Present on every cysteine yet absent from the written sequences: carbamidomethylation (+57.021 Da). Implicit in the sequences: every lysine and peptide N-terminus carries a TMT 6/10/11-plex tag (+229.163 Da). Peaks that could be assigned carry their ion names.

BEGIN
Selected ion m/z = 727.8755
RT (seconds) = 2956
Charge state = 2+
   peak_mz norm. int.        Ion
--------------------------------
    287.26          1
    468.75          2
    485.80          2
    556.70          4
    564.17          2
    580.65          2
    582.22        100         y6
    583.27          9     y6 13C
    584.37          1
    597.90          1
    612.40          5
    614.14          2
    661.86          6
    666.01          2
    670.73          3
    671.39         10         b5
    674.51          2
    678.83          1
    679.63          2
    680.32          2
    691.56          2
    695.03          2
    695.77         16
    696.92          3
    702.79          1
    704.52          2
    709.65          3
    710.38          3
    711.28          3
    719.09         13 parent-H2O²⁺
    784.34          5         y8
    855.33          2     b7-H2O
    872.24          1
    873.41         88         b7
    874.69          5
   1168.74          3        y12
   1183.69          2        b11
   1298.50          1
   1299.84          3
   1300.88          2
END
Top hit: GPATDSDPAAAPR, probability 0.99
PTMs: only the fixed ones | Intensity explained: 73% | From protein: FYVE-type domain-containing protein (PAPYR_13164, A0ABQ8U293) | Protein positions: 689-701 | Organism: Paratrimastix pyriformis | Neutral mass: 1453.736 Da | Residues the ladder does not order: P2-D5, S6-D7, P8-A11, P12-R13

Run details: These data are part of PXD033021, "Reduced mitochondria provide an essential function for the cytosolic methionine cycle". The sample was prepared from Paratrimastix pyriformis. Experimental condition: material: cells; tmt channels: differential centrifugation subcellular fractions (LOPIT). Enzymatic digestion was performed using trypsin. Fragmentation: CID; instrument: Orbitrap Fusion. Fragment tolerance: 0.5 m/z.